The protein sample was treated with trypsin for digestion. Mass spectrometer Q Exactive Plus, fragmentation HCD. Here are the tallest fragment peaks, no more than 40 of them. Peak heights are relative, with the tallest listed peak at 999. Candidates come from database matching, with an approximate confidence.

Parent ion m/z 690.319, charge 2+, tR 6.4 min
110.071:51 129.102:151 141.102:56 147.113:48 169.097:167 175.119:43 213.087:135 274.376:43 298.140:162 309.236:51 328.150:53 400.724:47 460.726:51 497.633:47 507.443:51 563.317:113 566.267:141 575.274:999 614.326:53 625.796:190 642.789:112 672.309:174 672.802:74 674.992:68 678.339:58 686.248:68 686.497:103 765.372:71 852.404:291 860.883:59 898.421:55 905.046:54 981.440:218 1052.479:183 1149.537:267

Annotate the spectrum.
129.102	y1-H2O
141.102	internal PA-CO
147.113	y1
169.097	internal PA
213.087	b2-H2O
298.140	internal PAE
328.150	b3
563.317	y4
566.267	y10-H2O++
575.274	y10++
625.796	y11++
678.339	y5
765.372	y6
852.404	y7
981.440	y8
1052.479	y9
1149.537	y10

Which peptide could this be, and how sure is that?
1) [+42.0106]-STPAESSDSK[+114.0429]SK [98%]

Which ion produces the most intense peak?
What appears at m/z 575.274 is y10++, namely the last 10 residues (PAESSDSKSK), charge 2+.

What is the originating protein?
Cell division control protein 48 homolog A (CDC48A, P54609), residues 2 to 13 (other genes whose proteins hold it: 2).